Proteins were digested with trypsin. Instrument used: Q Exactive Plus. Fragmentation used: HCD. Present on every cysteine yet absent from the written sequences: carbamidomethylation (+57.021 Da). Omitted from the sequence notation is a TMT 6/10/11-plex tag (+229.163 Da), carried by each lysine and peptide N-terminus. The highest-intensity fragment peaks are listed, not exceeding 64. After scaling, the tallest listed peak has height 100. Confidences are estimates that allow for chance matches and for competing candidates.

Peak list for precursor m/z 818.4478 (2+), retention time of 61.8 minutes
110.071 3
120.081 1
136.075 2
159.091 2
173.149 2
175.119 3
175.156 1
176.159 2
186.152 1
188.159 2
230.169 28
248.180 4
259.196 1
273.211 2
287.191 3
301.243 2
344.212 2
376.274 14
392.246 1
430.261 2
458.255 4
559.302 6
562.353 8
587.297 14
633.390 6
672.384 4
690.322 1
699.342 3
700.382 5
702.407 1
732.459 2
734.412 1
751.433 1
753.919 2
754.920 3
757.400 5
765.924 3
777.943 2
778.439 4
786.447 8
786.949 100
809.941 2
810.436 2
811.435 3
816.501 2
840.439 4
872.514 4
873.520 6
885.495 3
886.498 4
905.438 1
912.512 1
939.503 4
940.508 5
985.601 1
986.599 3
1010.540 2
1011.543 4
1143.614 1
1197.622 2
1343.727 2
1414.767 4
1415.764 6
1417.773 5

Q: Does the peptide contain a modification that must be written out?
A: Yes, the peptide carries oxidation on M7.

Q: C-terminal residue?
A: Lysine (K)

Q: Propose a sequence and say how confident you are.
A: GGNEIGM[+15.9949]VAWK
Estimated confidence: almost certain, 99%

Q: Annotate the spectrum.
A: cleaved tag (230.17); y1 (376.27); b4 (587.30); p-CH4SO^2 (786.45); y2 (562.35); y3 (633.39); a4 (559.30); b5 (700.38); b6 (757.40); a5 (672.38); y6-CH4SO (872.51); b7-CH4SO (840.44); b3 (458.26); b8-CH4SO (939.50); b1 (287.19); a3 (430.26); y4 (732.46); p-NH3^2 isotope (810.44); imm W (159.09); b9-CH4SO (1010.54); b2 (344.21); p-NH3^2 (809.94); y7-CH4SO (985.60); a1 (259.20)